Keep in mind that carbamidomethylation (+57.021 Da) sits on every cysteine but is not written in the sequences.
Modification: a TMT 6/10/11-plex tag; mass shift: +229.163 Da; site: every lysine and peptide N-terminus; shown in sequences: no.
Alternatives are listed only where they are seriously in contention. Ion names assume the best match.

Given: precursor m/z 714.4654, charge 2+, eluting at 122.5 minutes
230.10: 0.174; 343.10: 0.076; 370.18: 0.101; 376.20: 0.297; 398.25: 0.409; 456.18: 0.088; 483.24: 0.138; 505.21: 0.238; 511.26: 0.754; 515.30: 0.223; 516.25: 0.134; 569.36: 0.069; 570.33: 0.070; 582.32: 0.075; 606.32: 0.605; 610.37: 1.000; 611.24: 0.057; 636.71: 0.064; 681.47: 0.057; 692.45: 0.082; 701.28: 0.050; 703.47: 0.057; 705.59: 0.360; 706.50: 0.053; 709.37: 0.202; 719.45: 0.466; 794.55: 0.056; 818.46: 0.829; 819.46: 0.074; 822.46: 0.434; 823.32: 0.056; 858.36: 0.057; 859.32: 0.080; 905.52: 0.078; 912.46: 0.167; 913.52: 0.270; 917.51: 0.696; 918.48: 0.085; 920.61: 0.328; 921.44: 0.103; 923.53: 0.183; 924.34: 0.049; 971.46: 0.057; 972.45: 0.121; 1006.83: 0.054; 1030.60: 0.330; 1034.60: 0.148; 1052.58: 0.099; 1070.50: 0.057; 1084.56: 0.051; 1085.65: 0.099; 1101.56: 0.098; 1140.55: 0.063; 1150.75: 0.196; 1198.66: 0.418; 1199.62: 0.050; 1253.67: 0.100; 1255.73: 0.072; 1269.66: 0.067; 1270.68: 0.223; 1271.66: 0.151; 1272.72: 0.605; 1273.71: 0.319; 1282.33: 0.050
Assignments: a2 at 370.18; y1 at 376.20; b2 at 398.25; a3 at 483.24; y2 at 505.21; b3 at 511.26; a4 at 582.32; y3 at 606.32; b4 at 610.37; b4 iso1 at 611.24; a5 at 681.47; y4-H2O at 701.28; p-H2O++ at 705.59; b5 at 709.37; y4 at 719.45; a6 at 794.55; y5 at 818.46; y5 iso1 at 819.46; b6 at 822.46; b6 iso1 at 823.32; b7-H2O at 905.52; y6 at 917.51; y6 iso1 at 918.48; b7 at 923.53; b7 iso1 at 924.34; y7 at 1030.60; b8-H2O at 1034.60; b8 at 1052.58; y8-NH3 at 1084.56; y8 at 1101.56
Potential peptides:
#1 PALVVLTEK, almost certain, 99%
Formula: C61[13C]8H120N12[15N]2O17; Error: -0.2 ppm; Explained intensity: 63%; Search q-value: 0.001; Source protein: Beta-1-syntrophin (SNTB1, Q13884); Species: Homo sapiens; Order not fixed by the main ion series: none

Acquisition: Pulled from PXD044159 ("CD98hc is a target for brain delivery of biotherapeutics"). Sample organism: Homo sapiens. The study engineers an Fc-based transport vehicle binding CD98hc (SLC3A2) to carry antibodies across the blood-brain barrier, and characterises its kinetics and biodistribution in knock-in mice and cynomolgus monkeys. These runs are TMT-multiplexed proteomics of isolated brain vessels (capillaries), likely used to profile membrane transporter targets such as CD98hc at the blood-brain barrier. The runs are two TMT sets, each split into 8 high-pH fractions. Proteolytic enzyme: trypsin. Acquisition: CID on Orbitrap Fusion. Fragments were measured at unit resolution, so match them within 0.5 m/z.